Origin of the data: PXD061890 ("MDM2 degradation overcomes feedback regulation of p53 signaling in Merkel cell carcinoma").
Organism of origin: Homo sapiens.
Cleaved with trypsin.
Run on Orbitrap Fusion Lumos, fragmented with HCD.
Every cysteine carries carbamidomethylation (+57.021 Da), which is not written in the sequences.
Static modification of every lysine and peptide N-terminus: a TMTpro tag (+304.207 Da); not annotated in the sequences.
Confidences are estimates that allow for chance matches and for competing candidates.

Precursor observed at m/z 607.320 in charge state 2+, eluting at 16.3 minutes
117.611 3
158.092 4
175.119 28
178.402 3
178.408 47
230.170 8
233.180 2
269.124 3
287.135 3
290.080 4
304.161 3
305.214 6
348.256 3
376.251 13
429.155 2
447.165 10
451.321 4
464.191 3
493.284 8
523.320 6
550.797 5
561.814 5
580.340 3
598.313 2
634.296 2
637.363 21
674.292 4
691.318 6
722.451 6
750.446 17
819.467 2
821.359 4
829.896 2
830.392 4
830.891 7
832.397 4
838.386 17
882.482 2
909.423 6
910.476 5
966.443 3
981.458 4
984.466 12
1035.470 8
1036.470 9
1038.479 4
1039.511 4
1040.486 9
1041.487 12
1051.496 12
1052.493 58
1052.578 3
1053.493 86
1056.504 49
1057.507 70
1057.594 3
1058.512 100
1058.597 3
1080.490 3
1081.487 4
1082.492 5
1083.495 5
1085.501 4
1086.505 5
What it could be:
1) AFGGLCER 99%
Modifications: only the fixed ones | Chemical formula: C46[13C]7H85N13[15N]2O15S | Explained intensity: 23% | From protein: DNA-dependent protein kinase catalytic subunit (PRKDC, P78527) | Residues: 1520-1527 | Residues whose order the peaks leave open: none
Ions assigned: y1 175.119 | b4 637.363 | b5 750.446 | y7 838.386 | b1 376.251 | y3-NH3 447.165 | y6 691.318 | a5 722.451 | tag ion 305.214 | b2 523.320 | b6 910.476 | y6-NH3 674.292 | y1-NH3 158.092 | y7-NH3 821.359 | b7 1039.511 | y2 304.161 | b3 580.340 | a1 348.256 | y2-NH3 287.135 | y3 464.191 | a6 882.482 | y5 634.296 | prec-H2O^2 598.313